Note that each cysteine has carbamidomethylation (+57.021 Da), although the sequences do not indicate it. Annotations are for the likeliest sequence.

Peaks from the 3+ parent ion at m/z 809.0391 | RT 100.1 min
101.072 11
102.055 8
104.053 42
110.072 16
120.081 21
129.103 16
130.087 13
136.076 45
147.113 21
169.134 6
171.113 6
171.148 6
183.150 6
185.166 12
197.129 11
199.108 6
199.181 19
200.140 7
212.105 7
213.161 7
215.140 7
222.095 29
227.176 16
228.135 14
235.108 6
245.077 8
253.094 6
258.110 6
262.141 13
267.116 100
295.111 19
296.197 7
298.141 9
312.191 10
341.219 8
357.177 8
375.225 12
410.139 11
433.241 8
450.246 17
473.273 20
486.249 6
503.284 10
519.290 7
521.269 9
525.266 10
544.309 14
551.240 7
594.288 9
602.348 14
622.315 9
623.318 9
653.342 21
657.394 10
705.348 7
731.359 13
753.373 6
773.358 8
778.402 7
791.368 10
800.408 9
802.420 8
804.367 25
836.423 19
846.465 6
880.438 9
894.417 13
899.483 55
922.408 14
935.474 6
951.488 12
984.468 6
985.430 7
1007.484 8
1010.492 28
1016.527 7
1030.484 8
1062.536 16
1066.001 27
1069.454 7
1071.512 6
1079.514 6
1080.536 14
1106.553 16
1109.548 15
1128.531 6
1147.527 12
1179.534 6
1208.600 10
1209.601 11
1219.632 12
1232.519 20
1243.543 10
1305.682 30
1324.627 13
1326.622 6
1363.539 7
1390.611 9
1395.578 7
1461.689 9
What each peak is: 101.07 (imm. Q); 102.06 (imm. E); 104.05 (imm. M); 110.07 (imm. H); 120.08 (imm. F); 129.10 (y1-H2O); 130.09 (y1-NH3); 136.08 (imm. Y); 147.11 (y1); 200.14 (VQ-CO internal); 228.14 (VQ internal); 245.08 (DE internal); 253.09 (HD internal); 258.11 (EQ internal); 262.14 (y2); 267.12 (a2); 295.11 (b2); 298.14 (PAE internal); 341.22 (VQL internal); 357.18 (EVQ internal); 375.23 (y3); 410.14 (b3); 450.25 (y8++); 486.25 (y4-NH3); 503.28 (y4); 525.27 (PAEVQ internal); 551.24 (b9++); 602.35 (y5); 731.36 (y12++); 773.36 (PIHDFY internal); 802.42 (y7); 836.42 (y14++); 899.48 (y8); 1062.54 (y9); 1066.00 (y18++); 1147.53 (y19++); 1209.60 (y10); 1324.63 (y11); 1363.54 (b11); 1461.69 (y12)
First choice: MYDEQSPIHDFYPAEVQLDK
Confidence: near certain
Calculated monoisotopic mass: 2424.0944 Da | Explained intensity: 51% | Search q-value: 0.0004 | Measured neutral mass: 2424.095 Da | Cleavage: one end was not made by the enzyme | Residues the ladder does not order: E4-S6, P7-I8, A14-E15

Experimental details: Proteins were cut into peptides with trypsin. Fragmented by HCD.